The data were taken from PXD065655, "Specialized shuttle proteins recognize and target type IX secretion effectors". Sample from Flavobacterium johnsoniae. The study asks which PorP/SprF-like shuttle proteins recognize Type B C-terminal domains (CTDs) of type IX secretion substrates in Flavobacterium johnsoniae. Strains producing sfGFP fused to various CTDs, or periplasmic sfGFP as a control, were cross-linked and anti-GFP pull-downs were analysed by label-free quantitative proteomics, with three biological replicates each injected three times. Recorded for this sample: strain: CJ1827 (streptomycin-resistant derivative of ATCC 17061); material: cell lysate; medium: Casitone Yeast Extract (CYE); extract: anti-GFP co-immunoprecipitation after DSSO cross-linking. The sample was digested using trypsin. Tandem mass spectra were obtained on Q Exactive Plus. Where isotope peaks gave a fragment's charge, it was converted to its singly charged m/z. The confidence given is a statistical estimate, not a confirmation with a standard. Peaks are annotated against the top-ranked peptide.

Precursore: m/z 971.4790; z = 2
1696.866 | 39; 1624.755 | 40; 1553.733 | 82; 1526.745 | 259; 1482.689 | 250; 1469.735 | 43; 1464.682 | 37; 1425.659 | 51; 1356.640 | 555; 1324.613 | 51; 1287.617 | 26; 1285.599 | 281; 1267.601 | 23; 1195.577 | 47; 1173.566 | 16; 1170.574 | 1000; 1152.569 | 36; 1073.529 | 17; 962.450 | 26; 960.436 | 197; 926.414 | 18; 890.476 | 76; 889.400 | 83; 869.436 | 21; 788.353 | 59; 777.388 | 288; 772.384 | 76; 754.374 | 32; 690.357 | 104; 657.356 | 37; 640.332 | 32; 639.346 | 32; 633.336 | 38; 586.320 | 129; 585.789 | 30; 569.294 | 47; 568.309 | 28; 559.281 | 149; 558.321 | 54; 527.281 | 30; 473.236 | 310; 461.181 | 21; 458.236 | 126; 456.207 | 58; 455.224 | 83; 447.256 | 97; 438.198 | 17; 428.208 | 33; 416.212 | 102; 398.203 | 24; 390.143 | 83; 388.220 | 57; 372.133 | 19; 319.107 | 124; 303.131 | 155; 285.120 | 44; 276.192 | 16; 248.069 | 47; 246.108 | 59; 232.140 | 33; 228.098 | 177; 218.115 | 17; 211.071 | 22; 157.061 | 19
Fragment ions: none
Possible identities: unidentified
Precursor neutral mass: 1940.943 Da